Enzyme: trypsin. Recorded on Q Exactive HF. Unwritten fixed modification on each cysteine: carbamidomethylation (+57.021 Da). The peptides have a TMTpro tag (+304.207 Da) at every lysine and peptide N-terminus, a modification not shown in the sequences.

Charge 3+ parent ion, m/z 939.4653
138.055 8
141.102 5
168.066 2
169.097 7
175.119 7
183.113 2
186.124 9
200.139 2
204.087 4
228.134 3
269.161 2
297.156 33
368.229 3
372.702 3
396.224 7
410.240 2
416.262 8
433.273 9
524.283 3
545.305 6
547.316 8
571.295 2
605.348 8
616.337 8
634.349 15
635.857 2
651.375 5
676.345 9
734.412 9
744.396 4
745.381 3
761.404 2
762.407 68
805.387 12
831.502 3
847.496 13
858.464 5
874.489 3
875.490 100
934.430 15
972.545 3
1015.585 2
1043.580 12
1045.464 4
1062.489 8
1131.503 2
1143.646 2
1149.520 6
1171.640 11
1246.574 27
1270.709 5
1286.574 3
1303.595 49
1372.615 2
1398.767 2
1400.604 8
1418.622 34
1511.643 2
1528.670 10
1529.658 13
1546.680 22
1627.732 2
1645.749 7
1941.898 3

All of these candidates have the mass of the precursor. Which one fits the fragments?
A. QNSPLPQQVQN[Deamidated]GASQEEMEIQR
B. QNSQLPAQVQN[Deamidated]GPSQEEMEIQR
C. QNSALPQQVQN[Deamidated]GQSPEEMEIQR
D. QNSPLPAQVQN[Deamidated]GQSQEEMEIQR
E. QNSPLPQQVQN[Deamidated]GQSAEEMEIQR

(B)
Count the b and y ions that match: 11 for A, 24 for B, 18 for C, 11 for D and 9 for E.

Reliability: 99%
What each peak is: 141.102 is internal PA-CO, 169.097 is internal PA, 175.119 is y1, 200.139 is internal QV-CO, 228.134 is internal QV, 297.156 is internal PAQ, 396.224 is internal PAQV, 410.240 is internal QLPA, 416.262 is y3, 433.273 is b1, 524.283 is internal PAQVQ, 545.305 is y4, 547.316 is b2, 616.337 is b3-H2O, 634.349 is b3, 676.345 is y5, 734.412 is a4, 744.396 is b4-H2O, 745.381 is b4-NH3, 762.407 is b4, 805.387 is y6, 847.496 is a5, 858.464 is b5-NH3, 875.490 is b5, 934.430 is y7, 972.545 is b6, 1015.585 is a7, 1043.580 is b7, 1045.464 is y8-NH3, 1062.489 is y8, 1131.503 is y9-H2O, 1143.646 is a8, 1149.520 is y9, 1171.640 is b8, 1246.574 is y10, 1270.709 is b9, 1286.574 is y11-NH3, 1303.595 is y11, 1398.767 is b10, 1400.604 is y12-H2O, 1418.622 is y12, 1528.670 is y13-H2O, 1529.658 is y13-NH3, 1546.680 is y13, 1627.732 is y14-H2O, 1645.749 is y14, 1941.898 is y17